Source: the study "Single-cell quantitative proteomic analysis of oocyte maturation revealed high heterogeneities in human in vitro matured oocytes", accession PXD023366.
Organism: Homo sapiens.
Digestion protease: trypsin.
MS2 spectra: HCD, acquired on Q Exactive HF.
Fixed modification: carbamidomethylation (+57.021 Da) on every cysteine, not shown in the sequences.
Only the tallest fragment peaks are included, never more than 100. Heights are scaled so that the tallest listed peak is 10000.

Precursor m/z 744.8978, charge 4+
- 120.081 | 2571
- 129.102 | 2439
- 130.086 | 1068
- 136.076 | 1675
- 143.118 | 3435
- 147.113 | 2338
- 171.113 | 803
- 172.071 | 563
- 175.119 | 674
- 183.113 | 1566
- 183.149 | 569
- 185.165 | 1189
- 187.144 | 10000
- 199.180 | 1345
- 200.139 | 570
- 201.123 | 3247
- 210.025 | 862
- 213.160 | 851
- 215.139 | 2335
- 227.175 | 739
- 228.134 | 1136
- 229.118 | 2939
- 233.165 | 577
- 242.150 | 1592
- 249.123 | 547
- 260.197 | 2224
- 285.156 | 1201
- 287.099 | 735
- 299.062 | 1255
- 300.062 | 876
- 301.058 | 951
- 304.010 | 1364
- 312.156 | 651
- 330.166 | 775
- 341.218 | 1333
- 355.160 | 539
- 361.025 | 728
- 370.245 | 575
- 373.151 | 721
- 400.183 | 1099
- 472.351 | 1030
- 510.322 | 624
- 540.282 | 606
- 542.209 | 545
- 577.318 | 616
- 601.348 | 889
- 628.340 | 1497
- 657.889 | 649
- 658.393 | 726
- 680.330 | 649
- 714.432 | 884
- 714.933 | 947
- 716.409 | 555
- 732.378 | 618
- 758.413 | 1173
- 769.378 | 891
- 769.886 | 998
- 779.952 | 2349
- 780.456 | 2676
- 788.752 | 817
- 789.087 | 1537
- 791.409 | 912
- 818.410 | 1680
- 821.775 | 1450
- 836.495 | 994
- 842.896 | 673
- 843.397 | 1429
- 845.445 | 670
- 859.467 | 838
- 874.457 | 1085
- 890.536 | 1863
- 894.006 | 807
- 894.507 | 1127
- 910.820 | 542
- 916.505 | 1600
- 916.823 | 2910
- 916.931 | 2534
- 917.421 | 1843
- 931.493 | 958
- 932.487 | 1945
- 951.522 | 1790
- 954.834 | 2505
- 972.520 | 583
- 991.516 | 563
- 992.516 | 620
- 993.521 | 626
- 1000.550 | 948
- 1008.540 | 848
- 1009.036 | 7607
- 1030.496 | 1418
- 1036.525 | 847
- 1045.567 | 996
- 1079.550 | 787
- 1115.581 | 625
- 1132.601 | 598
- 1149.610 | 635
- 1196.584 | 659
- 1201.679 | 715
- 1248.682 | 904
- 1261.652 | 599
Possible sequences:
- IDGNLVVRPYTPISSDDDKGFVDLVIK isolated at M+1	more likely than not
- IDGN(deam)LVVRPYTPISSDDDKGFVDLVIK	less likely
Deamidation and a 13C precursor both add about 1 Da.
Protein match: NADH-cytochrome b5 reductase 3 (CYB5R3, P00387) | Protein positions: 85-111 | Observed mass: 2975.562 Da (M+1 peak)
Fragment matches under the best match: 120.08 Imm-F; 129.10 y1-H2O; 130.09 y1-NH3; 136.08 Imm-Y; 147.11 y1; 201.12 a2; 229.12 b2; 260.20 y2; 285.16 int GNL; 287.10 int DGN; 400.18 b4; 472.35 y4; 788.75 y21^3+; 789.09 y21^3+ M+1; 821.78 y22^3+; 859.47 y23^3+; 874.46 y16^2+; 890.54 y8; 954.83 y26^3+; 1248.68 y11